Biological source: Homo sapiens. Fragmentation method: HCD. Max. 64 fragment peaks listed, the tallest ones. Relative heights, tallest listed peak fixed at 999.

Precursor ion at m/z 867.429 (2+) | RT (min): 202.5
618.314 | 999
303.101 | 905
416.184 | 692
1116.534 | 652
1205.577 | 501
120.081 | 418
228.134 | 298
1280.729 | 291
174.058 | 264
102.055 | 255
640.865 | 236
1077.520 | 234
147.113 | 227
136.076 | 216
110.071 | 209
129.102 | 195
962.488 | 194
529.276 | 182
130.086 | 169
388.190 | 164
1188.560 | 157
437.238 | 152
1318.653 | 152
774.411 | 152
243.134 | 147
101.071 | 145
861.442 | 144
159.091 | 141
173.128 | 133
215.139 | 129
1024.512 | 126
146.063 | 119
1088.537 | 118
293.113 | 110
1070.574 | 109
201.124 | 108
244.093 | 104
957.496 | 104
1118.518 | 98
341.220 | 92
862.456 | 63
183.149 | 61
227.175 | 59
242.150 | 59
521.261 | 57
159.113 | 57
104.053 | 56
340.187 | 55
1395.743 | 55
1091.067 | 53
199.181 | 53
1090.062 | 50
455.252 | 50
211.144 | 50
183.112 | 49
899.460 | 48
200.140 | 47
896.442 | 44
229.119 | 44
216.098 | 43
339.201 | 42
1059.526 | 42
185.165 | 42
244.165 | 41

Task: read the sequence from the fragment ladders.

A neutral mass of 1732.843 Da follows from the precursor at m/z 867.429 with charge 2+.

y series | from C-terminus | start H2O + H+ (19.018):
y 521.261: +502.243 = an open gap
y 618.314: +97.053 = P
y 774.411: +156.097 = R
y 861.442: +87.031 = S
y 962.488: +101.046 = T
y 1077.520: +115.032 = D
y 1205.577: +128.057 = Q
y 1318.653: +113.076 = L/I
Spacing between the final y ion and MH+: 415.20 = an open gap

The b series is read from the N-terminus and starts from a proton (1.007):
b1 174.058: +173.051 = M with the terminal +42.01
b2 303.101: +129.043 = E
b3 416.184: +113.083 = L/I
b 1116.534: +700.350 = an open gap

From these steps alone: (+42.01)-MELLQDTSRP{502.243}. Any L could be I.

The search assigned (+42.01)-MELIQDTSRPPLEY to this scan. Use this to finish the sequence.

- PLEY: calculated 502.243, observed 502.243
Total: 1732.834 Da calculated, 1732.843 Da from the precursor.

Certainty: 99%
What each peak is: immonium Q (101.07); immonium E (102.06); immonium M (104.05); immonium Y (136.08); a1 (146.06); b1 (174.06); int. PL-CO (183.15); int. LI-CO (199.18); int. PL (211.14); int. EL-CO (215.14); int. QD-CO (216.10); int. LI (227.18); int. IQ (242.15); int. EL (243.13); int. QD (244.09); y2-H2O (293.11); b2 (303.10); int. PLE (340.19); a3 (388.19); b3 (416.18); int. PPLE (437.24); y4 (521.26); y5 (618.31); y6 (774.41); y7 (861.44); y8 (962.49); y9 (1077.52); a9 (1088.54); b9 (1116.53); y10-NH3 (1188.56); y10 (1205.58); y11 (1318.65)